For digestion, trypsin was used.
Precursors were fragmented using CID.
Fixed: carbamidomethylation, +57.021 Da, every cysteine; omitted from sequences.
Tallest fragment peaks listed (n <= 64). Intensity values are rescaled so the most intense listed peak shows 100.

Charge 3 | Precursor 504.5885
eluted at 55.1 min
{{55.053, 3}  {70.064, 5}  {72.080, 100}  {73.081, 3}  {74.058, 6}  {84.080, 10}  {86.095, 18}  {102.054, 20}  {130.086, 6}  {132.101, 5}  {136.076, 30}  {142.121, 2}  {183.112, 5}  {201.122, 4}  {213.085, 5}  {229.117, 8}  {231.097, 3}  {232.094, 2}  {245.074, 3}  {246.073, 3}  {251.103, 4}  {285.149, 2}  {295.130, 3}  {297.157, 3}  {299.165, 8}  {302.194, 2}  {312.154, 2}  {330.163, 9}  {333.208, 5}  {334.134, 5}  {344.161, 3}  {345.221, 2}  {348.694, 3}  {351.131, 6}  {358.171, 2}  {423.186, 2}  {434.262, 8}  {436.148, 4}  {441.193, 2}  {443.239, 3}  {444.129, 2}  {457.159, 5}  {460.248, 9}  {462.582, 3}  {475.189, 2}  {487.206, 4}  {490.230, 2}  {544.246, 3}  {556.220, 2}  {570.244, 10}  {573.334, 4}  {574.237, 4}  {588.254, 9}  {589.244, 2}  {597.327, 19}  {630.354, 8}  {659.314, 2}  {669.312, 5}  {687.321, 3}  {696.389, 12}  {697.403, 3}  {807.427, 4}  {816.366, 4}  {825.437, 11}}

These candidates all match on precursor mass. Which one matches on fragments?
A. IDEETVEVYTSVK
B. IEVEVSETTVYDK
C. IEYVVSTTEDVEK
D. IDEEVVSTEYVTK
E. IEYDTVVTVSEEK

A, IDEETVEVYTSVK. The matched b and y ions number 12 for A, 0 for B, 0 for C, 2 for D and 0 for E.

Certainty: 0.99
Peaks accounted for: 333.208 -> y3 | 434.262 -> y4 | 597.327 -> y5 | 299.165 -> y5(2+) | 696.389 -> y6 | 348.694 -> y6(2+) | 825.437 -> y7 | 229.117 -> b2 | 487.206 -> b4 | 588.254 -> b5 | 687.321 -> b6 | 816.366 -> b7 | 130.086 -> y1-NH3 | 807.427 -> y7-H2O | 570.244 -> b5-H2O | 669.312 -> b6-H2O | 201.122 -> a2 | 330.163 -> a3 | 213.085 -> internal ET-H2O | 231.097 -> internal ET | 72.080 -> immonium V | 84.080 -> immonium K-NH3 | 86.095 -> immonium L/I | 102.054 -> immonium E | 136.076 -> immonium Y